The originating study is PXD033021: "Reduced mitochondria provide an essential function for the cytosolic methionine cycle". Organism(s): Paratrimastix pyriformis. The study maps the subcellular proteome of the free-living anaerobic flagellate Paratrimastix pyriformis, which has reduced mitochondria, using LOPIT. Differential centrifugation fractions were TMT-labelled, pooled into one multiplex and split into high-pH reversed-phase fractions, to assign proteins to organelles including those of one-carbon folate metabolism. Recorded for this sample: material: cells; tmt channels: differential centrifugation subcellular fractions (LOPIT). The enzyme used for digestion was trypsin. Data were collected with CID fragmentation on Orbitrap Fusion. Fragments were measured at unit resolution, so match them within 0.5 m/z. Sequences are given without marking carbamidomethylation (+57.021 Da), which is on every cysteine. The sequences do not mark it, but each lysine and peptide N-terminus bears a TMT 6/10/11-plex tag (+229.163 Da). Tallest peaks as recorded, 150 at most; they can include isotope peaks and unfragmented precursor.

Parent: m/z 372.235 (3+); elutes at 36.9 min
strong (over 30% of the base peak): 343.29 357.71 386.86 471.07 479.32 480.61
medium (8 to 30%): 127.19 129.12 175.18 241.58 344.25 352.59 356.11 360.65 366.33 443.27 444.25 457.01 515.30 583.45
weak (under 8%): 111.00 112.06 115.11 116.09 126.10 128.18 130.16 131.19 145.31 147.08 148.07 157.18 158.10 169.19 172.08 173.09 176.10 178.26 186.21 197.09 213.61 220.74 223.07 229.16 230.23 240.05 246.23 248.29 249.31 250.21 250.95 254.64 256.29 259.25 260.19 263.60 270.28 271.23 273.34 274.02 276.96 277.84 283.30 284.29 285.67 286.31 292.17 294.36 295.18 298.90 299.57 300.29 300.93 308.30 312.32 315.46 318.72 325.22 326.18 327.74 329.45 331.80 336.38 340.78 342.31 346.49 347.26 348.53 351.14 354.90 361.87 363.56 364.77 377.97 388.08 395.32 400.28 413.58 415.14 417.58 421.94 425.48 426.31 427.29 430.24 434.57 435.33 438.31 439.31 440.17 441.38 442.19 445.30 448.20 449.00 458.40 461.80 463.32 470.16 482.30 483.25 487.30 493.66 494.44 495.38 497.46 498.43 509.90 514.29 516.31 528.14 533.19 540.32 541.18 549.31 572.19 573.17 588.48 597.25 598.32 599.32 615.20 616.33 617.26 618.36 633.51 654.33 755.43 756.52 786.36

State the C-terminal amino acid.
Residue: arginine (R).

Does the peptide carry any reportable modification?
The answer is no.

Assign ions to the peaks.
158.10	y1-NH3
175.18	y1
246.23	y2
325.22	y3-H2O
326.18	y3-NH3
343.29	b1 or y3
366.33	p-H2O(3+)
386.86	y7(2+) or b5(2+)
444.25	b2
445.30	b2 iso1
471.07	b7(2+)
487.30	a3
515.30	b3
516.31	b3 iso1
616.33	b4
617.26	b4 iso1

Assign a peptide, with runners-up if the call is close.
1. LTATRPAR - 99%

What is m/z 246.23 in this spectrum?
It is y2 at m/z 246.23: the last 2 residues (AR), charge 1+.